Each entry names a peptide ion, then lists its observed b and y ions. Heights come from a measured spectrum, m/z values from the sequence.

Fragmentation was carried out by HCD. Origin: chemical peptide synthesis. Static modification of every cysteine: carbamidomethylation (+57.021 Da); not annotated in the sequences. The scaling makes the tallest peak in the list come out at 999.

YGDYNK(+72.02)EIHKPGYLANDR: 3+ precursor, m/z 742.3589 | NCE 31
175.119 528 y1
221.092 474 b2
238.117 8 y4++
290.146 48 y2
336.119 301 b3
404.189 69 y3
453.227 274 y8++
475.226 219 y4
499.182 34 b4
517.275 218 y9++
528.238 112 b8++
585.804 5 y10++
588.310 145 y5
613.225 7 b5
660.815 56 b10++
706.868 94 y12++
751.373 47 y6
806.926 204 y13++
808.395 154 y7
863.947 271 y14++
905.448 999 y8
942.384 11 b7
945.479 159 y15++
1002.992 77 y16++
1025.979 5 b17++
1031.503 634 y17++
1033.542 176 y9
1055.468 93 b8
1170.601 160 y10
1192.527 20 b9
1283.686 12 y11

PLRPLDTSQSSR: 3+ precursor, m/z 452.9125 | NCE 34
175.119 999 y1
184.126 25 b3++
211.144 40 b2
262.151 57 y2
289.195 18 b5++
346.708 122 b6++
349.183 187 y3
367.245 82 b3
477.242 333 y4
495.746 21 y9++
548.293 123 b10++
564.274 248 y5
573.797 102 y10++
577.382 42 b5
630.339 268 y11++
665.321 99 y6
692.409 314 b6
780.348 41 y7
793.457 57 b7
880.489 43 b8
990.485 69 y9

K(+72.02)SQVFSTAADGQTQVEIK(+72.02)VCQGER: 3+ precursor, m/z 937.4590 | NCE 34
175.119 999 y1
258.145 219 b4++
361.183 140 y3
416.214 260 b3
489.242 173 y4
515.282 200 b4
761.363 173 b14++
1190.583 976 y9

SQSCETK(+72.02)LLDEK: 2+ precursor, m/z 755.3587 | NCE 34
147.113 336 y1
216.098 999 b2
276.155 406 y2
303.130 203 b3
391.182 493 y3
504.266 496 y4
617.350 556 y5
817.467 266 y6
918.514 440 y7
1047.557 421 y8

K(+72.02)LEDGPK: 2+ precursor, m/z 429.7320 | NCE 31
147.113 355 y1
244.166 81 y2
273.132 56 y5++
301.187 768 y3
308.153 12 b5++
314.207 205 b2
416.214 247 y4
443.250 93 b3
545.257 999 y5
558.277 105 b4
615.298 51 b5
658.341 847 y6

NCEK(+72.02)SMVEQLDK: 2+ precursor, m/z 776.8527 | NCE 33
147.113 313 y1
262.140 290 y2
375.224 244 y3
503.282 214 y4
632.325 344 y5
646.286 999 b10++
731.393 346 y6
862.434 340 y7
949.466 752 y8
1149.582 411 y9
1278.625 443 y10
1291.566 707 b10